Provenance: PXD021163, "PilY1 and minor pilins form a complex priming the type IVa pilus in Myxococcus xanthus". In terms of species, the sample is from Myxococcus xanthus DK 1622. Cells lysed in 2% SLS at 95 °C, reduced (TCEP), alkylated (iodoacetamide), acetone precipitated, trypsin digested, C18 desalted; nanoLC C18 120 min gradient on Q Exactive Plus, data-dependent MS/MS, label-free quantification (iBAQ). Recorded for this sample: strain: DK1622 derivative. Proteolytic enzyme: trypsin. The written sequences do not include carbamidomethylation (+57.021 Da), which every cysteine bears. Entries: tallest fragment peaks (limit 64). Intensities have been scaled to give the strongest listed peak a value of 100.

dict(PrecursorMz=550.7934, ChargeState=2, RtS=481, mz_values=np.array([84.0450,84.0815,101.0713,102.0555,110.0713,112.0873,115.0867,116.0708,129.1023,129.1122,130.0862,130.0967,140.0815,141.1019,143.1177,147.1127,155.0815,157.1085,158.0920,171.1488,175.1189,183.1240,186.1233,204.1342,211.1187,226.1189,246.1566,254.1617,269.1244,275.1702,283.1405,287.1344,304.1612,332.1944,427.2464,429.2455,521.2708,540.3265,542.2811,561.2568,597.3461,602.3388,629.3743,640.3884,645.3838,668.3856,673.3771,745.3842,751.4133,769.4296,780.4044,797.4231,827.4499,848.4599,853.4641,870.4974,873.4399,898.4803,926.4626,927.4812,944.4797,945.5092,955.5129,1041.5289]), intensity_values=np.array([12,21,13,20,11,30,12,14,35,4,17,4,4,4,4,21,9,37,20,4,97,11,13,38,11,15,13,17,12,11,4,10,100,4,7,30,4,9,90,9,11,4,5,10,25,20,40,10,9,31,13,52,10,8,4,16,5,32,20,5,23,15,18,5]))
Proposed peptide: RAQALGAEER (prob. 99%)
Theoretical neutral mass: 1099.5734 Da | Precursor error: -1.1 ppm | Explained intensity: 56% | Bond coverage: 9 of 9 | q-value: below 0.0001 | From protein: Dipeptidyl-peptidase (MXAN_2498, Q1D9F6) | Position in protein: 458-467 | Observed mass: 1099.572 Da | Stretches of unproven order: none
Fragment ions: 84.0450 = imm E-H2O, 101.0713 = imm Q, 102.0555 = imm E, 112.0873 = imm R-NH3, 129.1122 = a1, 157.1085 = y1-H2O, 158.0920 = y1-NH3, 175.1189 = y1, 211.1187 = b2-NH3, 287.1344 = y2-NH3, 304.1612 = y2, 427.2464 = b4, 540.3265 = b5, 542.2811 = precursor-NH3^2+, 561.2568 = y5, 597.3461 = b6, 640.3884 = a7, 668.3856 = b7, 745.3842 = y7, 769.4296 = a8, 780.4044 = b8-NH3, 797.4231 = b8, 873.4399 = y8, 926.4626 = b9, 944.4797 = y9
Probable co-eluting peptide: RPPPPGAPGAGK (2+, m/z 551.31): 147.1127 = y1, 204.1342 = y2, 254.1617 = b2, 275.1702 = y3, 332.1944 = y4, 429.2455 = y5, 602.3388 = b6, 673.3771 = b7, 751.4133 = y9, 827.4499 = b9, 848.4599 = y10, 945.5092 = y11, 955.5129 = b11